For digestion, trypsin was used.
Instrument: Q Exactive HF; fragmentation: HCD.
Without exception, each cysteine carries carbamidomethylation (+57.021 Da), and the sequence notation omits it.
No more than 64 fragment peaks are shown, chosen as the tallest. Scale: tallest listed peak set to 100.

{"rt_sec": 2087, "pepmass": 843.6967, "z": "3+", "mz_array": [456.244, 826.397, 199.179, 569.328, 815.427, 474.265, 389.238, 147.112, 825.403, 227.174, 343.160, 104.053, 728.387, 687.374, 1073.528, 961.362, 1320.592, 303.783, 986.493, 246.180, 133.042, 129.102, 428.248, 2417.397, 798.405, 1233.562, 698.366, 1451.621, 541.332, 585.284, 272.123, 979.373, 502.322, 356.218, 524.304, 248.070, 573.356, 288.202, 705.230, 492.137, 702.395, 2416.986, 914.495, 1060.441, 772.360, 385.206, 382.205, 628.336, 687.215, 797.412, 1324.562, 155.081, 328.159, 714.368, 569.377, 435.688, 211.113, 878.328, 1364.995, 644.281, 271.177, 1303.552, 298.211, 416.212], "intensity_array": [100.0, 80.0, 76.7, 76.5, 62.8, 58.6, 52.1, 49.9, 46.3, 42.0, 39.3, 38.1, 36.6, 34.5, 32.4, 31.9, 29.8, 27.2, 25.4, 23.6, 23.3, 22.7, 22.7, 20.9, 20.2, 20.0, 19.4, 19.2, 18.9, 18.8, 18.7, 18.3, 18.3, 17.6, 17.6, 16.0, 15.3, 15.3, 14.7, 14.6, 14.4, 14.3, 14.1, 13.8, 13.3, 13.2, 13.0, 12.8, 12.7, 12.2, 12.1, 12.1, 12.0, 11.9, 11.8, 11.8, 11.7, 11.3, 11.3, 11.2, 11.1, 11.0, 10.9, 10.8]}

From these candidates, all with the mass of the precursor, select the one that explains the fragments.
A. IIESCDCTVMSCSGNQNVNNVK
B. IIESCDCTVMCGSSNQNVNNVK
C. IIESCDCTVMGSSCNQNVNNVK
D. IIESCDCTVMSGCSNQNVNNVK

Candidate A. The number of matched b and y ions is 14 for A, 11 for B, 11 for C and 12 for D.

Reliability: confident
Fragment matches:
104.053	Imm-M
129.102	y1-18
133.042	Imm-C(cam)
147.112	y1
199.179	a2
227.174	b2
246.180	y2
328.159	int. NVN
356.218	b3
474.265	y4
492.137	int. ESCD
687.374	y6
798.405	y7-17
815.427	y7
878.328	b7
961.362	b8-18
979.373	b8
986.493	y9
1060.441	b9-18
1073.528	y10
1233.562	y11
1303.552	y12-17
1320.592	y12
1451.621	y13